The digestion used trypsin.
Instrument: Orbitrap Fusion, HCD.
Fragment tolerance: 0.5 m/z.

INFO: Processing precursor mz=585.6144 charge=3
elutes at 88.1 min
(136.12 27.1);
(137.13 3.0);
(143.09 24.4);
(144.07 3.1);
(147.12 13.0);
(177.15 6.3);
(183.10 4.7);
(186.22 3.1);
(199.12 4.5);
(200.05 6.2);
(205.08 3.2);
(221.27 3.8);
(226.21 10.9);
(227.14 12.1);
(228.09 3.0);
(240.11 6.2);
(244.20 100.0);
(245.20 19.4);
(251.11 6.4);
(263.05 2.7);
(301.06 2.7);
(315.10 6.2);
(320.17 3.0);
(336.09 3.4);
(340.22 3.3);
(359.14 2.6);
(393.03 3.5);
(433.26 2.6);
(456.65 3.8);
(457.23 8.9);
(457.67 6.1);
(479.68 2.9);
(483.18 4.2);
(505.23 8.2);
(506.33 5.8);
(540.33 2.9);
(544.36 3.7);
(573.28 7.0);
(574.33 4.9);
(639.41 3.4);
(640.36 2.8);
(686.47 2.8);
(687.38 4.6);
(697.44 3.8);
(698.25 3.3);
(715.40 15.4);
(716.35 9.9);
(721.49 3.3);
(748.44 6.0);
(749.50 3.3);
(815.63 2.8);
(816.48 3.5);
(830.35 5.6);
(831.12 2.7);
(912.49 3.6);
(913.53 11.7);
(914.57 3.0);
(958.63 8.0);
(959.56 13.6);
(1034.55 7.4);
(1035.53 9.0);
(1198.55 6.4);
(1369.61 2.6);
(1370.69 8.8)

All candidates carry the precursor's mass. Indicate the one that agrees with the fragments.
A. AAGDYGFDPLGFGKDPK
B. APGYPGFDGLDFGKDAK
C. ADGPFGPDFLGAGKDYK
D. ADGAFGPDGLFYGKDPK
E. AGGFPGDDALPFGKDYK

A, i.e. AAGDYGFDPLGFGKDPK.

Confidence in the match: 99%
Marked peaks: 136.12: imm Y | 143.09: b2 | 147.12: y1 | 200.05: b3 | 226.21: y2-H2O | 227.14: y2-NH3 | 244.20: y2 | 315.10: b4 | 359.14: y3 | 544.36: y5 | 639.41: y12 2+ | 748.44: y7 | 749.50: y7 M+1 | 958.63: y9